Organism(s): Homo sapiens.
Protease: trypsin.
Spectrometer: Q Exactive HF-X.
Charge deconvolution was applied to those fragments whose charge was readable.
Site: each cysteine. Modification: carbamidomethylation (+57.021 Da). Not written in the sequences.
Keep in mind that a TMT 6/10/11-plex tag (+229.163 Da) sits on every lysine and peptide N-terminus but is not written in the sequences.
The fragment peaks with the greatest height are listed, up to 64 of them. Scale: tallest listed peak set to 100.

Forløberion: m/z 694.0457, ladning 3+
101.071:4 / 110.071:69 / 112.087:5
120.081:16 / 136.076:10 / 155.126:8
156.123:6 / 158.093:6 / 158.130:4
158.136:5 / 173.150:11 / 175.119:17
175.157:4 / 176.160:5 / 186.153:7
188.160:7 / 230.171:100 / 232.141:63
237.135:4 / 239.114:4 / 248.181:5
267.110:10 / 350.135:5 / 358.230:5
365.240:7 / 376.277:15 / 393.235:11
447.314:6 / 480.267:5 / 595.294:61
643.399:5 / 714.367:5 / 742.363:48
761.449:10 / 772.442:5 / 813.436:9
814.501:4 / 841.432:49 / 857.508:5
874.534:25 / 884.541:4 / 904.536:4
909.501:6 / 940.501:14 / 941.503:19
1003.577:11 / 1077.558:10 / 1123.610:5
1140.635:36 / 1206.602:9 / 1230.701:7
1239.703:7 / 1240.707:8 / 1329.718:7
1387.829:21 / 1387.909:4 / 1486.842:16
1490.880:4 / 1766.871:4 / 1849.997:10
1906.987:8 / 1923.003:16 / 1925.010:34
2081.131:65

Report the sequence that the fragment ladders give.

At charge 3+, a precursor m/z of 694.0457 gives a neutral mass of 2079.115 Da.

Reading the y ions from the C-terminus, with water plus a proton (19.018) as the start:
y1 175.119: +156.101 = R
y2 232.141: +57.022 = G
y? 761.449: +529.308 = residues not identified by this step
y? 874.534: +113.085 = L/I
y? 1003.577: +129.043 = E
y? 1140.635: +137.058 = H
y? 1239.703: +99.068 = V
Beyond the last y ion, up to the whole peptide (MH+): 840.42 = residues not identified by this step

b ions, from the N-terminus, starting at a proton (1.007):
b1 393.235: +392.228 = Y with the terminal +229.16
b2 480.267: +87.032 = S
b3 595.294: +115.027 = D
b4 742.363: +147.069 = F
b5 841.432: +99.069 = V
b6 940.501: +99.069 = V
b7 1077.558: +137.057 = H
b8 1206.602: +129.044 = E

These singly charged ions give only part of the sequence: YSDFVVHEL(529.308 Da)GR. Leu and Ile weigh the same, so both are written L.

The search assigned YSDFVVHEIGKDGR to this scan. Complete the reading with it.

529.308 Da is GK(+229.16)D, whose residues add up to 529.306.
Peptide mass: 2079.115 Da (calculated).

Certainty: firm, 99%
Identified fragments:
110.071	imm(H)
112.087	imm(R-NH3)
120.081	imm(F)
136.076	imm(Y)
158.093	y1-NH3
175.119	y1
230.171	tag ion
232.141	y2
237.135	VH internal
239.114	HE-CO internal
267.110	HE internal
350.135	SDF internal
365.240	a1
393.235	b1
480.267	b2
595.294	b3
643.399	IGKD internal
714.367	a4
742.363	b4
761.449	y5
813.436	a5
841.432	b5
857.508	y6-NH3
874.534	y6
940.501	b6
1003.577	y7
1077.558	b7
1123.610	y8-NH3
1140.635	y8
1206.602	b8
1239.703	y9
1240.707	y9 M+1